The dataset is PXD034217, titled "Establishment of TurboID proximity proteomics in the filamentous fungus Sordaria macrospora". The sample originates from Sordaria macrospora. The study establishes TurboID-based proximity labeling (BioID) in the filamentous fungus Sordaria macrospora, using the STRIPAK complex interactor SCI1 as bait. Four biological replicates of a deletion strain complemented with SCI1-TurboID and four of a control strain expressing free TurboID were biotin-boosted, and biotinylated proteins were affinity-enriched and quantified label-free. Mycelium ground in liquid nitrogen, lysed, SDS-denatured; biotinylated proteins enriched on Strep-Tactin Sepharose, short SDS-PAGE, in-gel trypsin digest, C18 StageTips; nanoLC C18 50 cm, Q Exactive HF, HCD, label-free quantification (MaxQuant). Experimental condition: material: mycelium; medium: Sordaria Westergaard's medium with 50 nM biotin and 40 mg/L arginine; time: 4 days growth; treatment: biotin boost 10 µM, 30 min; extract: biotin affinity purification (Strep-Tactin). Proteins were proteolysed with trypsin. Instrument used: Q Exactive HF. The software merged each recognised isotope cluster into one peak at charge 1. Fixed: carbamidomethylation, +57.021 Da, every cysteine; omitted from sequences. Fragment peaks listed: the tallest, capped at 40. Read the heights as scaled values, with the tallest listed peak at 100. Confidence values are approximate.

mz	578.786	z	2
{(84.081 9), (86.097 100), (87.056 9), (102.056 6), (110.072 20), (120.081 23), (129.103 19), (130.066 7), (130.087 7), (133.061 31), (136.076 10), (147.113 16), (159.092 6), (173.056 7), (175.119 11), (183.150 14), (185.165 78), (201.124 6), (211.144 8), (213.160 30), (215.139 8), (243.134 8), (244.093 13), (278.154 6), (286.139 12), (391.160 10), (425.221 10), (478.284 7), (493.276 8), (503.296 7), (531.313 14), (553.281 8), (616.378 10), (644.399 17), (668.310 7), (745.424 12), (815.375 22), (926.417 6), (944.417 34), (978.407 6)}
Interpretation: VLEFDQFMK [0.99]
Elemental formula: C54H81N11O15S
Explained intensity: 66%
Bonds covered: 7 of 8
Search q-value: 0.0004
From protein: Diploid state maintenance protein chpA (SMACR_02818, A0A8S8ZYZ9)
Observed mass: 1155.557 Da
Peaks accounted for: 86.097 is immonium L/I; 185.165 is a2+; 944.417 is y7+; 213.160 is b2+; 120.081 is immonium F; 815.375 is y6+; 129.103 is y1-H2O+; 147.113 is y1+; 244.093 is internal-DQ; 425.221 is y3+; 391.160 is internal-FDQ; 84.081 is immonium K-NH3; 215.139 is internal-LE-CO; 243.134 is internal-LE; 553.281 is y4+; 668.310 is y5+; 130.087 is y1-NH3+; 102.056 is immonium E; 278.154 is y2+; 926.417 is y7-H2O+